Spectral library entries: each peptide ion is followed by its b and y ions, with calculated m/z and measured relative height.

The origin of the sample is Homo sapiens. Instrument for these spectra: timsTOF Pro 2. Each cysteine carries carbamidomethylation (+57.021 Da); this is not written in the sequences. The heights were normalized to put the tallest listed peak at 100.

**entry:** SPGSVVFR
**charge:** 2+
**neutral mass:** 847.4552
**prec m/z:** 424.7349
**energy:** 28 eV
242.11 70 [b3] | 322.19 9 [y2] | 421.26 33 [y3] | 428.21 22 [b5] | 520.32 27 [y4] | 527.28 17 [b6] | 607.36 33 [y5] | 664.38 100 [y6] |
674.35 21 [b7] | 761.43 18 [y7]

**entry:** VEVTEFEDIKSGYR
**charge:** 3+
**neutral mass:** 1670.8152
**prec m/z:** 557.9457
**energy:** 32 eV
229.12 34 [b2] | 338.18 26 [y2] | 362.21 41 [y6²⁺] | 395.20 35 [y3] | 419.72 100 [y7²⁺] | 429.23 22 [b4] | 482.24 25 [y4] | 484.25 33 [y8²⁺] |
557.78 46 [y9²⁺] | 558.28 33 [b5] | 610.33 38 [y5] | 622.30 41 [y10²⁺] | 672.83 43 [y11²⁺] | 722.36 32 [y12²⁺] | 723.41 35 [y6] | 786.88 45 [y13²⁺] |
838.44 26 [y7] | 949.41 21 [b8] | 967.48 24 [y8] | 1114.55 28 [y9] | 1243.60 22 [y10] | 1344.64 27 [y11] | 1443.71 10 [y12]

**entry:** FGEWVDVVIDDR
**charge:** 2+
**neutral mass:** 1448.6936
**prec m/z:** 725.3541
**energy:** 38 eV
290.15 35 [y2] | 334.14 64 [b3] | 518.26 57 [y4] | 520.22 35 [b4] | 617.33 39 [y5] | 619.29 21 [b5] | 716.39 59 [y6] | 831.42 65 [y7] |
833.38 23 [b7] | 930.49 100 [y8] | 1116.57 27 [y9] | 1245.61 6 [y10] | 1302.63 37 [y11]

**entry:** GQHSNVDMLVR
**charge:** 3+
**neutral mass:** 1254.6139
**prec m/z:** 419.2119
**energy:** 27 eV
274.19 47 [y2] | 323.15 54 [b3] | 387.27 64 [y3] | 410.18 60 [b4] | 518.31 70 [y4] | 524.22 38 [b5] | 623.29 63 [b6] | 633.34 100 [y5] |
738.32 51 [b7] | 869.36 16 [b8]

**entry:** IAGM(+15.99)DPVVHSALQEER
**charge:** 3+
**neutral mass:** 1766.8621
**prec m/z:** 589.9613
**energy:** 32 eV
304.16 34 [y2] | 389.19 28 [b4] | 433.20 49 [y3] | 468.73 63 [b9²⁺] | 485.24 92 [y8²⁺] | 504.21 70 [b5] | 512.25 52 [b10²⁺] | 534.78 43 [y9²⁺] |
561.26 44 [y4] | 584.31 49 [y10²⁺] | 632.84 28 [y11²⁺] | 674.35 41 [y5] | 690.35 10 [y12²⁺] | 700.33 20 [b7] | 745.38 18 [y6] | 763.87 22 [y13²⁺] |
792.38 100 [y14²⁺] | 797.38 26 [b15²⁺] | 799.40 24 [b8] | 827.90 60 [y15²⁺] | 832.42 50 [y7] | 969.47 47 [y8] | 1023.49 20 [b10] | 1068.54 24 [y9] |
1167.61 8 [y10] | 1264.66 10 [y11] | 1379.69 9 [y12]

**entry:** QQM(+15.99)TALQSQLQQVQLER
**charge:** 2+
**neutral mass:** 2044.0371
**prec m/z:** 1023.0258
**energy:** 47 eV
545.30 61 [y4] | 644.37 71 [y5] | 689.33 100 [b6] | 817.39 64 [b7] | 900.49 28 [y7] | 1013.57 25 [y8] | 1032.48 35 [b9] | 1141.63 56 [y9] |
1228.66 11 [y10] | 1273.62 39 [b11] | 1469.81 11 [y12]

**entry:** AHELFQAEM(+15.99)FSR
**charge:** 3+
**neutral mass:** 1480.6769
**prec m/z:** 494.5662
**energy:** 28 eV
262.15 49 [y2] | 338.15 37 [b3] | 409.22 41 [y3] | 451.23 82 [b4] | 537.24 39 [b9²⁺] | 556.25 100 [y4] | 598.30 57 [b5] | 685.30 37 [y5] |
726.36 58 [b6] | 756.33 63 [y6] | 797.39 42 [b7] | 884.39 27 [y7] | 926.44 47 [b8]

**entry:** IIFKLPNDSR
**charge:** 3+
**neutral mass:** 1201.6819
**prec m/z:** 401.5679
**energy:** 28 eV
262.15 60 [y2] | 294.64 67 [y5²⁺] | 377.18 51 [y3] | 488.76 100 [y8²⁺] | 491.22 47 [y4] | 588.27 88 [y5] | 701.36 65 [y6] | 829.45 82 [y7] |
976.52 53 [y8]

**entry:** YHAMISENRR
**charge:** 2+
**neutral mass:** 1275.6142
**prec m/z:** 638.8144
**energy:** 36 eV
301.13 100 [b2] | 372.17 76 [b3] | 445.26 20 [y3] | 503.21 61 [b4] | 616.29 9 [b5] | 661.34 65 [y5] | 774.42 69 [y6] | 832.37 59 [b7] |
976.50 29 [y8]

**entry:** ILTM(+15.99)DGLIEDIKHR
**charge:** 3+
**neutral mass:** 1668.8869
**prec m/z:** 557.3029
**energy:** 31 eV
312.18 63 [y2] | 440.27 54 [y3] | 512.30 44 [y8²⁺] | 553.36 52 [y4] | 598.33 100 [y10²⁺] | 668.38 57 [y5] | 722.37 55 [y12²⁺] | 760.39 59 [b7] |
778.91 67 [y13²⁺] | 797.43 75 [y6] | 910.51 69 [y7] | 1080.62 70 [y9] | 1195.64 35 [y10]

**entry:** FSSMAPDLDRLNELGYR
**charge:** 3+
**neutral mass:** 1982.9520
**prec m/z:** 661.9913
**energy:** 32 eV
322.14 4 [b3] | 508.29 20 [y4] | 510.78 29 [y8²⁺] | 524.22 15 [b5] | 568.30 23 [y9²⁺] | 624.84 31 [y10²⁺] | 682.35 18 [y11²⁺] | 730.88 100 [y12²⁺] |
766.40 68 [y13²⁺] | 831.92 30 [y14²⁺] | 875.43 40 [y15²⁺] | 918.95 45 [y16²⁺]

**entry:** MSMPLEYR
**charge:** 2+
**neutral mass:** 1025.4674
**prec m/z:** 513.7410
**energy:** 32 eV
338.18 83 [y2] | 467.22 100 [y3] | 580.31 83 [y4] | 677.36 95 [y5] | 808.40 32 [y6] | 895.43 80 [y7]

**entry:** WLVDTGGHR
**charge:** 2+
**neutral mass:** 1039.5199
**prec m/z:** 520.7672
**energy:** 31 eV
300.17 42 [b2] | 426.22 43 [y4] | 527.27 86 [y5] | 642.30 43 [y6] | 741.36 100 [y7] | 854.45 19 [y8]